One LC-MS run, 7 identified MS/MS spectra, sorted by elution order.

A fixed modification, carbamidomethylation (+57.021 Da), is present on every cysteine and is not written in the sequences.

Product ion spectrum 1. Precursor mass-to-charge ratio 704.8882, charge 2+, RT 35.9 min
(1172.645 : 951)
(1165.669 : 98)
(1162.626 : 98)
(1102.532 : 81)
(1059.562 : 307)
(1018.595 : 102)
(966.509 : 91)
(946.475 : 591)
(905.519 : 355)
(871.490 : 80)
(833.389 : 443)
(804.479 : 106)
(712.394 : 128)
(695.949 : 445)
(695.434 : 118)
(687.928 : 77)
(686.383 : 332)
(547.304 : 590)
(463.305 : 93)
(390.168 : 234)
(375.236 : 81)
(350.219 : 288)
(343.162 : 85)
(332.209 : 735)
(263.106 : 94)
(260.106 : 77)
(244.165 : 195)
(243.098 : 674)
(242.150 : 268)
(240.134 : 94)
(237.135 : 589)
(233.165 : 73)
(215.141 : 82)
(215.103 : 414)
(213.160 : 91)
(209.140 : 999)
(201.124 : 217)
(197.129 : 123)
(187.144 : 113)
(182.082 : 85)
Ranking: {"HVLIIGGGDGAMLR": "90%"}
Theoretical neutral mass: 1407.7657 Da
Fragment matches: 209.140 (a2), 1172.645 (y12), 332.209 (b3-H2O), 946.475 (y10), 547.304 (y5), 237.135 (b2), 833.389 (y9), 1059.562 (y11), 350.219 (b3), 463.305 (b4), 213.160 (int(VL)), 260.106 (int(GAM))

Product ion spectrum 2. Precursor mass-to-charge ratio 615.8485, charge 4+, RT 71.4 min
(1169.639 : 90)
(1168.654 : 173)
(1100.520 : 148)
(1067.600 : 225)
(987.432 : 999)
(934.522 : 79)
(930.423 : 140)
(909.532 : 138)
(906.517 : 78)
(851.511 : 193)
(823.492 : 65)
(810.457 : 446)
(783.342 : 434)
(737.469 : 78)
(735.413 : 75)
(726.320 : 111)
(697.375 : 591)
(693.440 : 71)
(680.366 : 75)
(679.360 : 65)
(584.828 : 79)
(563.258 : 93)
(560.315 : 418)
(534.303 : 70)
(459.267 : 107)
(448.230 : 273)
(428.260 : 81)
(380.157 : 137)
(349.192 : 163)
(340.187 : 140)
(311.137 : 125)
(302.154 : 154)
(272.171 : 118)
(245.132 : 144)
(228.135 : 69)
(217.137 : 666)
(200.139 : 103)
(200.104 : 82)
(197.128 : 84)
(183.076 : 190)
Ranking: {"EAQSALRPVINLTGTVLHTNLGR": "90%"}
Theoretical neutral mass: 2459.3609 Da
Fragment matches: 697.375 (y6), 810.457 (y7), 560.315 (y5), 1067.600 (y10), 183.076 (b2-H2O), 1168.654 (y11), 349.192 (y6++), 340.187 (y6-H2O++), 909.532 (y8), 311.137 (b3-H2O), 459.267 (y4), 428.260 (int(SALR)), 584.828 (y11++), 934.522 (b9-H2O), 534.303 (y10++), 679.360 (y6-H2O)

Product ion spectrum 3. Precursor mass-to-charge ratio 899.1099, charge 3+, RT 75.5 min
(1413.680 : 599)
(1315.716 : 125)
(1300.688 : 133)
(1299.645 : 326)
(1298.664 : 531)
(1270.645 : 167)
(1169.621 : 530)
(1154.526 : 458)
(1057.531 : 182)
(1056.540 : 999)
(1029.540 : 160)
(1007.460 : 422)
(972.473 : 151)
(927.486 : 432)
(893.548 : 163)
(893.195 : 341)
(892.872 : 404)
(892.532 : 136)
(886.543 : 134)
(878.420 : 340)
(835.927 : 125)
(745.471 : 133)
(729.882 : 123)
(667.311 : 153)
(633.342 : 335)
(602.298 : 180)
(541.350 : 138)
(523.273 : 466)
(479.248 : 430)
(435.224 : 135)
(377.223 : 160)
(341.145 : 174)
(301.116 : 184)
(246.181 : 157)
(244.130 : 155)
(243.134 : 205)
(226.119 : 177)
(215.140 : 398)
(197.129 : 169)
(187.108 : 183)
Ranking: {"DGVSVAREIELEDKFENMGAQMVK": "90%"}
Theoretical neutral mass: 2694.2993 Da
Fragment matches: 1056.540 (b10), 1413.680 (b13), 1298.664 (b12), 1169.621 (b11), 1154.526 (y10), 927.486 (b9), 1007.460 (y9), 215.140 (int(EI-CO)), 878.420 (y8), 633.342 (y6), 243.134 (int(EI)), 187.108 (int(VS)), 341.145 (b4-H2O), 377.223 (y3), 246.181 (y2), 244.130 (a3), 835.927 (b15-H2O++)

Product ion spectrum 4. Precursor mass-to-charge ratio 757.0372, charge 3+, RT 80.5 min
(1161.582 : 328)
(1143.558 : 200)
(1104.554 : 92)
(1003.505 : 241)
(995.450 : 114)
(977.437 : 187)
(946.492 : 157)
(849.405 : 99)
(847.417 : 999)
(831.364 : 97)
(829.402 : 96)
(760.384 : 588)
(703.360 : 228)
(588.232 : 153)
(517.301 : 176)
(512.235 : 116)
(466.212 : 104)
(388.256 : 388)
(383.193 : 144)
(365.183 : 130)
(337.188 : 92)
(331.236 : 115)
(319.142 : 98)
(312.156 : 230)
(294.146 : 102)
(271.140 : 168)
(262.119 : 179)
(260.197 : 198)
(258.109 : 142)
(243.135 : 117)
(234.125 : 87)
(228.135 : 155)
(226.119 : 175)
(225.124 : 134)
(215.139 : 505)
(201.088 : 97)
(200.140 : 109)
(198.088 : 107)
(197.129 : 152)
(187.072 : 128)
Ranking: {"ELSAEGFNFIGTGVSGGEEGALK": "99%"}
Theoretical neutral mass: 2268.0910 Da
Fragment matches: 847.417 (y9), 760.384 (y8), 215.139 (a2), 388.256 (y4), 1161.582 (y13), 1003.505 (y11), 312.156 (b3-H2O), 703.360 (y7), 1143.558 (y13-H2O), 260.197 (y2), 977.437 (b9-H2O), 262.119 (int(FN)), 517.301 (y5), 946.492 (y10), 383.193 (b4-H2O), 258.109 (int(AEG)), 225.124 (b2-H2O), 187.072 (int(EG)), 243.135 (b2), 512.235 (b5-H2O), 331.236 (y3), 995.450 (b9), 466.212 (int(GFNF)), 319.142 (int(GFN)), 201.088 (int(AE)), 831.364 (b8-NH3), 829.402 (y9-H2O), 1104.554 (y12), 234.125 (int(FN-CO))

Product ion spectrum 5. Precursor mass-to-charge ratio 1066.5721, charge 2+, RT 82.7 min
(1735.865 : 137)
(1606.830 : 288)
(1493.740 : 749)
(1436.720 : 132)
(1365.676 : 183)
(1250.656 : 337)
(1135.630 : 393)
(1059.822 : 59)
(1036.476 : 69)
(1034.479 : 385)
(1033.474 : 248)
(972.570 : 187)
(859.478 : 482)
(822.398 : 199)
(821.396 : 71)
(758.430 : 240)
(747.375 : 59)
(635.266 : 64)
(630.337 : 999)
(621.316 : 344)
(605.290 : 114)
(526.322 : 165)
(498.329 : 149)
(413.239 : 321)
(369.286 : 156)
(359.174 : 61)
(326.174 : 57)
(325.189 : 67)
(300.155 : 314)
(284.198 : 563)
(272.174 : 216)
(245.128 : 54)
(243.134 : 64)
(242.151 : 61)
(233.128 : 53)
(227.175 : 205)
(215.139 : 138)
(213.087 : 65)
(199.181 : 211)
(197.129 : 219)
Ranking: {"ILGLEIGADDYITKPFNPR": "99%"}
Theoretical neutral mass: 2131.1314 Da
Fragment matches: 630.337 (y5), 1493.740 (y13), 284.198 (b3), 859.478 (y7), 1135.630 (y9), 1250.656 (y10), 413.239 (int(LGLE)), 300.155 (int(GLE)), 1606.830 (y14), 758.430 (y6), 197.129 (int(IT-H2O)), 272.174 (y2), 199.181 (a2), 227.175 (b2), 972.570 (y8), 1365.676 (y11), 526.322 (b5), 498.329 (a5), 215.139 (int(IT)), 1735.865 (y15), 1436.720 (y12), 243.134 (int(LE)), 242.151 (int(IGA)), 359.174 (int(PFN)), 747.375 (y13++), 245.128 (int(PF))

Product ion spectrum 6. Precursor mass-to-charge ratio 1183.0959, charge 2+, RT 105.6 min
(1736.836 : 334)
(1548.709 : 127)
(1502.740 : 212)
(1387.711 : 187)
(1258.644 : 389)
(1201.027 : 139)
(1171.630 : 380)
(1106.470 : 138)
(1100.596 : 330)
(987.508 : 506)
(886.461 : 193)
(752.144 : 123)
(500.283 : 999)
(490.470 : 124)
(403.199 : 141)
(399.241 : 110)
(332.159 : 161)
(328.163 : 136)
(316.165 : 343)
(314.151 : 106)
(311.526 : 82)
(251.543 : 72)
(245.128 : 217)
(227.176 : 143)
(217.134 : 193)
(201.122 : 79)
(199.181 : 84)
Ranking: {"LLSPFASFDESALTGESIPVER": "90%"}
Theoretical neutral mass: 2364.1849 Da
Fragment matches: 500.283 (y4), 987.508 (y9), 1258.644 (y12), 1171.630 (y11), 316.165 (int(PFA)), 1736.836 (y16), 1100.596 (y10), 245.128 (int(PF)), 1502.740 (y14), 886.461 (y8), 217.134 (int(PF-CO)), 1387.711 (y13), 332.159 (int(SPF)), 227.176 (b2), 403.199 (int(SPFA)), 314.151 (int(SPF-H2O)), 199.181 (a2), 201.122 (int(LS))

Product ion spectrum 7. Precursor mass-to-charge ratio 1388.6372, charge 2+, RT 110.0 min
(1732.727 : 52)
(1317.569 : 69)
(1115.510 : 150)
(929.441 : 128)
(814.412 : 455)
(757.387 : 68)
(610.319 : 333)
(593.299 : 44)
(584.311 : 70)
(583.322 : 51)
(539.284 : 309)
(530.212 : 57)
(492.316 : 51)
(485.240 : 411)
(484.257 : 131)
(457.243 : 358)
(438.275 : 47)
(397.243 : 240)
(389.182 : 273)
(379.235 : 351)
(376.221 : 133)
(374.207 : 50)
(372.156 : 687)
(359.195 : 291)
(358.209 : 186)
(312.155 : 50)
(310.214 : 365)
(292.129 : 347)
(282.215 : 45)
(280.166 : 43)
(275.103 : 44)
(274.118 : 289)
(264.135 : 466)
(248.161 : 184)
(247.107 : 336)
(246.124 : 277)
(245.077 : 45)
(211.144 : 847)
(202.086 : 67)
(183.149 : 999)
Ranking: {"QYPIVSIEDGLDESDWDGFAYQTK": "90%"}
Theoretical neutral mass: 2775.2552 Da
Fragment matches: 183.149 (int(PI-CO)), 211.144 (int(PI)), 372.156 (b3-NH3), 264.135 (a2), 814.412 (y7), 485.240 (b4-NH3), 310.214 (int(PIV)), 292.129 (b2), 610.319 (y5), 539.284 (y4), 359.195 (y3-NH3), 274.118 (b2-H2O), 389.182 (b3), 397.243 (int(PIVS)), 358.209 (y3-H2O), 248.161 (y2), 1115.510 (y9), 376.221 (y3), 484.257 (b4-H2O), 929.441 (y8), 584.311 (b5-NH3), 1317.569 (y11), 757.387 (y6), 583.322 (b5-H2O), 374.207 (int(YPI)), 245.077 (int(ED)), 593.299 (y5-NH3), 275.103 (b2-NH3)

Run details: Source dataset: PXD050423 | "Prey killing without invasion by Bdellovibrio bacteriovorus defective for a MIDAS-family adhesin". Conditions of this sample: organism: Escherichia coli prey with Bdellovibrio bacteriovorus predator; strain: B. bacteriovorus HD100 Δbd0875 on E. coli S17-1; material: empty bdelloplasts enriched by Percoll gradient; genotype: predator deletion of bd0875 (MIDAS adhesin). Digestion was done with trypsin. Peptides were fragmented with HCD and the spectra were recorded on Q Exactive.